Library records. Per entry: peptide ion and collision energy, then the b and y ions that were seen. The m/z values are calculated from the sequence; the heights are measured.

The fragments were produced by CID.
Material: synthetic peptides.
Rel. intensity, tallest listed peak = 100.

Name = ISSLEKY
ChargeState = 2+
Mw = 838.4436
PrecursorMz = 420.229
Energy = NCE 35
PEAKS
182.081 / 14 (y1+)
201.123 / 38 (b2+)
288.155 / 3 (b3+)
310.176 / 5 (y2+)
320.171 / 3 (y5++)
329.692 / 2 (b6++)
363.687 / 1 (y6++)
401.239 / 4 (b4+)
439.219 / 15 (y3+)
530.282 / 7 (b5+)
552.303 / 10 (y4+)
639.335 / 100 (y5+)
658.377 / 14 (b6+)
726.367 / 37 (y6+)

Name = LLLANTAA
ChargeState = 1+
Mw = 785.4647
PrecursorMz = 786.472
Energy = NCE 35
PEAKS
340.259 / 11 (b3+)
376.183 / 8 (y4+)
411.297 / 8 (b4+)
447.220 / 14 (y5+)
525.340 / 31 (b5+)
560.304 / 25 (y6+)
626.387 / 83 (b6+)
673.388 / 8 (y7+)
697.424 / 100 (b7+)

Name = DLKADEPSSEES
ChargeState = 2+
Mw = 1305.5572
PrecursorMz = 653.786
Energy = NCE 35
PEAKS
235.092 / 3 (y2+)
357.213 / 7 (b3+)
428.250 / 3 (b4+)
472.222 / 10 (b9++)
536.743 / 7 (b10++)
538.199 / 3 (y5+)
539.730 / 7 (y10++)
543.277 / 20 (b5+)
596.272 / 10 (y11++)
601.265 / 57 (b11++)
635.252 / 100 (y6+)
672.320 / 90 (b6+)
764.294 / 13 (y7+)
769.373 / 3 (b7+)
856.405 / 80 (b8+)
879.321 / 7 (y8+)
943.437 / 10 (b9+)
950.359 / 20 (y9+)
1072.479 / 23 (b10+)
1078.453 / 10 (y10+)

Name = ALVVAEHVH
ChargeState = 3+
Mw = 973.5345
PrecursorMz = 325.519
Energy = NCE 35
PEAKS
185.128 / 11 (b2+)
284.197 / 1 (b3+)
296.646 / 2 (y5++)
346.180 / 10 (y6++)
395.714 / 100 (y7++)
452.256 / 3 (y8++)
592.284 / 6 (y5+)

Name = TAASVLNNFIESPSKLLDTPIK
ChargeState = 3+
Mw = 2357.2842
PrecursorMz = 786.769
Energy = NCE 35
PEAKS
244.129 / 1 (b3+)
331.161 / 1 (b4+)
430.230 / 3 (b5+)
458.297 / 11 (y4+)
507.813 / 1 (y9++)
543.314 / 2 (b6+)
556.340 / 1 (y10++)
599.856 / 4 (y11++)
664.377 / 1 (y12++)
686.408 / 1 (y6+)
720.919 / 3 (y13++)
771.400 / 1 (b8+)
794.453 / 2 (y14++)
851.475 / 11 (y15++)
908.496 / 45 (y16++)
951.004 / 5 (b18++)
965.038 / 100 (y17++)
1014.619 / 30 (y9+)
1050.055 / 4 (b20++)
1058.088 / 46 (y19++)
1093.607 / 64 (y20++)
1160.595 / 1 (b11+)

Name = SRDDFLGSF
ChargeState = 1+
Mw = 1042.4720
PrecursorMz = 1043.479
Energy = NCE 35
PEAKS
359.167 / 17 (b3+)
474.194 / 100 (b4+)
570.292 / 2 (y5+)
621.263 / 15 (b5+)
734.347 / 13 (b6+)
791.368 / 18 (b7+)
878.400 / 29 (b8+)
956.447 / 4 (y8+)

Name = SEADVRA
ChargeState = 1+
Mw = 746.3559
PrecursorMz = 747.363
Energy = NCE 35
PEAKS
246.156 / 2 (y2+)
345.224 / 100 (y3+)
403.146 / 2 (b4+)
460.251 / 2 (y4+)
502.214 / 2 (b5+)
531.289 / 22 (y5+)
658.315 / 11 (b6+)

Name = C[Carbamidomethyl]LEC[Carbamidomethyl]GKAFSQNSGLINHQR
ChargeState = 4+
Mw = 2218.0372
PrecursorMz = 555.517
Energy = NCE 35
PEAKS
175.119 / 3 (y1+)
220.622 / 1 (y3++)
260.821 / 1 (y6+++)
274.122 / 10 (b2+)
277.643 / 3 (y4++)
303.178 / 5 (y2+)
334.185 / 4 (y5++)
346.853 / 1 (y9+++)
374.659 / 1 (b6++)
390.727 / 5 (y6++)
403.165 / 7 (b3+)
410.178 / 6 (b7++)
418.550 / 2 (y11+++)
419.238 / 6 (y7++)
440.236 / 7 (y3+)
462.754 / 10 (y8++)
467.573 / 3 (y12+++)
483.712 / 6 (b8++)
491.252 / 6 (y13+++)
519.776 / 14 (y9++)
527.228 / 11 (b9++)
533.950 / 9 (y14+++)
563.195 / 2 (b4+)
583.805 / 5 (y10++)
591.258 / 2 (b10++)
606.301 / 35 (y16+++)
620.217 / 3 (b5+)
627.321 / 29 (y11++)
639.630 / 4 (b17+++)
649.315 / 100 (y17+++)
667.363 / 12 (y5+)
682.316 / 6 (b18+++)
687.009 / 14 (y18+++)
691.795 / 3 (b12++)
700.855 / 12 (y12++)
720.306 / 4 (b13++)
736.374 / 21 (y13++)
748.312 / 6 (b6+)
776.848 / 8 (b14++)
780.448 / 2 (y6+)
800.421 / 2 (y14++)
819.349 / 2 (b7+)
828.932 / 2 (y15++)
833.390 / 1 (b15++)
837.469 / 3 (y7+)
924.501 / 2 (y8+)
966.417 / 2 (b8+)

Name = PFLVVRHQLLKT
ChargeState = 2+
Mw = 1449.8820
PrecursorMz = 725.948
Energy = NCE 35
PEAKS
245.128 / 6 (b2+)
248.160 / 6 (y2+)
358.213 / 9 (b3+)
361.245 / 4 (y3+)
457.281 / 6 (b4+)
474.329 / 3 (y4+)
489.288 / 17 (b8++)
545.830 / 70 (b9++)
547.346 / 3 (y9++)
556.349 / 3 (b5+)
602.387 / 97 (y5+)
603.888 / 10 (y10++)
666.419 / 100 (b11++)
677.422 / 5 (y11++)
712.450 / 11 (b6+)
739.446 / 4 (y6+)
849.509 / 14 (b7+)
895.547 / 8 (y7+)
977.568 / 18 (b8+)
994.616 / 13 (y8+)
1090.652 / 22 (b9+)
1093.684 / 7 (y9+)
1203.736 / 32 (b10+)
1206.768 / 5 (y10+)

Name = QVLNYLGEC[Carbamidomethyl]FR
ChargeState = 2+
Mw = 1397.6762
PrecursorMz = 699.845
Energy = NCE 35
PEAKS
228.134 / 7 (b2+)
322.187 / 5 (y2+)
341.218 / 5 (b3+)
391.187 / 4 (y6++)
455.261 / 3 (b4+)
482.218 / 21 (y3+)
529.740 / 4 (y8++)
586.282 / 11 (y9++)
611.261 / 14 (y4+)
618.325 / 7 (b5+)
635.816 / 2 (y10++)
668.282 / 100 (y5+)
731.409 / 8 (b6+)
781.366 / 57 (y6+)
788.430 / 2 (b7+)
917.473 / 3 (b8+)
944.429 / 29 (y7+)
1058.472 / 25 (y8+)
1077.503 / 1 (b9+)
1171.556 / 32 (y9+)
1224.572 / 2 (b10+)